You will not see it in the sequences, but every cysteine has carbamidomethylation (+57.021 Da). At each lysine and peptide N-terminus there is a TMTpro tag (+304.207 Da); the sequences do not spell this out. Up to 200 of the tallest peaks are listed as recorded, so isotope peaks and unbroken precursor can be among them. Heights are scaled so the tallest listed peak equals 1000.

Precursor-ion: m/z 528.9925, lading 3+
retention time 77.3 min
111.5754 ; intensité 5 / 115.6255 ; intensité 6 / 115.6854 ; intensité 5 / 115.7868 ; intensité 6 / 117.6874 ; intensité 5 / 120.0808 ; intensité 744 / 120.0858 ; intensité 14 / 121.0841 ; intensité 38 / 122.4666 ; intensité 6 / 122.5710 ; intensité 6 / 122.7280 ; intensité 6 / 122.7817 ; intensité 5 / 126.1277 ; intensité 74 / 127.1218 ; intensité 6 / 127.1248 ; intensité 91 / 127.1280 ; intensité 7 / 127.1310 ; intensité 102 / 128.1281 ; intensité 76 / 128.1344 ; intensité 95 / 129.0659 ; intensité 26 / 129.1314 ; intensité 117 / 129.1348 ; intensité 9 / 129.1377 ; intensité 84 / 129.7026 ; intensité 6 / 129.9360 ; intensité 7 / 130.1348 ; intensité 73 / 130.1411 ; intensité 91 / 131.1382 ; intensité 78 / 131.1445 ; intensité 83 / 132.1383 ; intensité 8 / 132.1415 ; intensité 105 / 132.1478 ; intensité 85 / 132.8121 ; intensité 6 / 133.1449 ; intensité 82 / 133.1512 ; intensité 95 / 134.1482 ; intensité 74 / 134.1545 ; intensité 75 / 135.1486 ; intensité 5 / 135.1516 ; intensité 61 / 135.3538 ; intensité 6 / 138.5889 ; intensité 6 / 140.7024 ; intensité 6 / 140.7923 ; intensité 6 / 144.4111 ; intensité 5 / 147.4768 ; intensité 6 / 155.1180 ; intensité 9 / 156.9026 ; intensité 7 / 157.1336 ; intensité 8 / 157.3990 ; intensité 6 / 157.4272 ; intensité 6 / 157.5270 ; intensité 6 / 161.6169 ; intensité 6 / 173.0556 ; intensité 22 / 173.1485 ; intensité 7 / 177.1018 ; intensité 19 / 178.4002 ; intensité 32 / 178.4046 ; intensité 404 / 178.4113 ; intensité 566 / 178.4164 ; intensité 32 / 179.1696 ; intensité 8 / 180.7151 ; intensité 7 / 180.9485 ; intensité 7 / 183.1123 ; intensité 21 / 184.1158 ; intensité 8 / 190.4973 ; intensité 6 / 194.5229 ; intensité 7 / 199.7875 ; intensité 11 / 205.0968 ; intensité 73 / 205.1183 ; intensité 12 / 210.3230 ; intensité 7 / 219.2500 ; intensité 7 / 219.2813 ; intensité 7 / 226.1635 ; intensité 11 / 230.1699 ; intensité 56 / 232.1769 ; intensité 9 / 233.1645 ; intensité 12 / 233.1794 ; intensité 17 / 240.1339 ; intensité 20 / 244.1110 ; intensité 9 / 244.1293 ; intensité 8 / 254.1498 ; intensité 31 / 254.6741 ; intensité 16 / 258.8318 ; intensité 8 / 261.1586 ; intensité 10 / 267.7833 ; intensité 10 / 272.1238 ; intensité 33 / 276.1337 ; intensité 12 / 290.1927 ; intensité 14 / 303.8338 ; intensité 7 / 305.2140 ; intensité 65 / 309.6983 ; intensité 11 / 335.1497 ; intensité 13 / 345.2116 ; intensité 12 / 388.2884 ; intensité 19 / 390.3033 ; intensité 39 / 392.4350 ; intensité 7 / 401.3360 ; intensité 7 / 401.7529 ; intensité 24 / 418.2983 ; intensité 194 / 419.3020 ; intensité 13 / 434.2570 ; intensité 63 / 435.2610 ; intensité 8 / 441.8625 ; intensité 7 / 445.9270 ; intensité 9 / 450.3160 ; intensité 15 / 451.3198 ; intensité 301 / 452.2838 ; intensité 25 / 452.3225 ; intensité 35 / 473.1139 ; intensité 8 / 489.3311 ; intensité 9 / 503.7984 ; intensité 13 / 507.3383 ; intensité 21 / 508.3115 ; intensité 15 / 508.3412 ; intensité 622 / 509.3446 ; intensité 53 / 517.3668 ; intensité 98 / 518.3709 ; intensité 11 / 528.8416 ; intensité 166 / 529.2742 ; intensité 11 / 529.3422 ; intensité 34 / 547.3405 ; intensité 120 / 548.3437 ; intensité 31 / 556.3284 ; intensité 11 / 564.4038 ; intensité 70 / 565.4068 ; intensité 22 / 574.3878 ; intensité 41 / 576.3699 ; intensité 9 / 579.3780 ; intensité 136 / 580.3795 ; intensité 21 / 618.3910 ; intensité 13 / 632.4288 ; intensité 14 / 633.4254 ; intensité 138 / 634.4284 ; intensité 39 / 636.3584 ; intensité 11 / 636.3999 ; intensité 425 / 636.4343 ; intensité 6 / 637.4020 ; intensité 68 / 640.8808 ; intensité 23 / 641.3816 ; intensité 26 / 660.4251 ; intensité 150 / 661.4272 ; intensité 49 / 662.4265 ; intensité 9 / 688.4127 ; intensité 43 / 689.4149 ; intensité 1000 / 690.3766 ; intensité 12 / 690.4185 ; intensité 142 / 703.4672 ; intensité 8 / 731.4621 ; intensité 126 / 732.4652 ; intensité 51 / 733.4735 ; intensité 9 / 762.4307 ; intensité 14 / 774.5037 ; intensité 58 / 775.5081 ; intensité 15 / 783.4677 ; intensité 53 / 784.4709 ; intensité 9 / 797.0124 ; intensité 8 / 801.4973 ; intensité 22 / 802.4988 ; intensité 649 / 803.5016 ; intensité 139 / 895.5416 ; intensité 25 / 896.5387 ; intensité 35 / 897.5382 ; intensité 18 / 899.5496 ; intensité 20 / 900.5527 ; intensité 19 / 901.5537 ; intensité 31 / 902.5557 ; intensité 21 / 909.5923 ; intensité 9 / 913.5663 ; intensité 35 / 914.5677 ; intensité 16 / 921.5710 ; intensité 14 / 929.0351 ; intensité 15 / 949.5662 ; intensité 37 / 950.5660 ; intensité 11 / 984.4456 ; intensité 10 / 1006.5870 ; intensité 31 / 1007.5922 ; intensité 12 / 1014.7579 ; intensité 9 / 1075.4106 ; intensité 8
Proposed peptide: IVGDLFGAGK
Match confidence: 99%
PTMs: only the fixed ones
Calculated monoisotopic mass: 1583.9532 Da
Error: +1.5 ppm
Bond coverage: 9 of 9
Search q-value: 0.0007
From protein: Methionine synthase (MTR, Q99707)
Position in protein: 718-727
Precursor neutral mass: 1583.956 Da
Labelled peaks: b4 at 689.4149 | immonium F at 120.0808 | b5 at 802.4988 | y2 at 508.3412 | y4 at 636.3999 | y1 at 451.3198 | b1 at 418.2983 | b4 iso1 at 690.4185 | b5 iso1 at 803.5016 | y3 at 579.3780 | reporter at 129.1314 | reporter at 132.1415 | reporter at 127.1310 | b2 at 517.3668 | reporter at 128.1344 | reporter at 133.1512 | reporter at 130.1411 | reporter at 127.1248 | reporter at 132.1478 | reporter at 129.1377 | reporter at 131.1445 | reporter at 133.1449 | reporter at 131.1382 | reporter at 128.1281 | reporter at 134.1545 | reporter at 126.1277 | reporter at 134.1482 | int. FG at 205.0968 | reporter at 130.1348 | y4 iso1 at 637.4020 | intact tag at 305.2140 | reporter at 135.1516 | a5 at 774.5037 | y5 at 783.4677 | y2 iso1 at 509.3446 | b3 at 574.3878 | a1 at 390.3033 | immonium F iso1 at 121.0841 | b6 at 949.5662 | y1 iso1 at 452.3225 | int. VGD at 272.1238 | b7 at 1006.5870 | int. GA at 129.0659 | int. GD at 173.0556 | y3 iso1 at 580.3795 | int. FG-CO at 177.1018 | y2^2 at 254.6741 | a5 iso1 at 775.5081 | y3^2 at 290.1927 | a6 at 921.5710 | y4-H2O at 618.3910 | b1 iso1 at 419.3020 | int. LF-CO at 233.1645 | b7 iso1 at 1007.5922 | int. FGA at 276.1337 | b6 iso1 at 950.5660 | y1^2 at 226.1635 | b2 iso1 at 518.3709 | int. LF at 261.1586 | reporter at 129.1348 | y5 iso1 at 784.4709 | reporter at 132.1383 | reporter at 127.1280 | reporter at 127.1218 | reporter at 135.1486

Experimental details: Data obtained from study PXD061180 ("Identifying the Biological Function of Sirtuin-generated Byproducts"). Taxon: Homo sapiens. Recorded for this sample: strain: HCT116; material: cell lysate; extract: soluble fraction after 48-58 °C heat gradient; multiplexed treatments: water control, O-acetyl-ADP-ribose, ADP-ribose, nicotinamide, NAD, AMP (1 mM each). Digestion of the proteins employed trypsin. Acquired on Orbitrap Fusion Lumos with HCD.